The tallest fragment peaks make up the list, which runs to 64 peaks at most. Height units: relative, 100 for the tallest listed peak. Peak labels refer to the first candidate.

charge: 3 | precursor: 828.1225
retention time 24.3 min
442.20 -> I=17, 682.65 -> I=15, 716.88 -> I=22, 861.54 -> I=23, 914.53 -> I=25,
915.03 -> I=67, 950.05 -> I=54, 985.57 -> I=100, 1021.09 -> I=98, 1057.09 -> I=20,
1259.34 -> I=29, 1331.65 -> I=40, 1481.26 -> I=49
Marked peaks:
442.20	b5
861.54	y8
914.53	y18^2+
950.05	y19^2+
985.57	y20^2+
1021.09	y21^2+
ID: DSPAAAAAPDGATATKPKPPPIGPKR
Match confidence: weak
Observed mass: 2481.346 Da

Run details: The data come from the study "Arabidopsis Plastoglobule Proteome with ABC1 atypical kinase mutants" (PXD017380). The sample is from Arabidopsis thaliana. The sample: strain: Col-0; time: 2.5 weeks growth; medium: soil, 16 hour photoperiod. Digestion protease: trypsin. These spectra were measured on Q Exactive.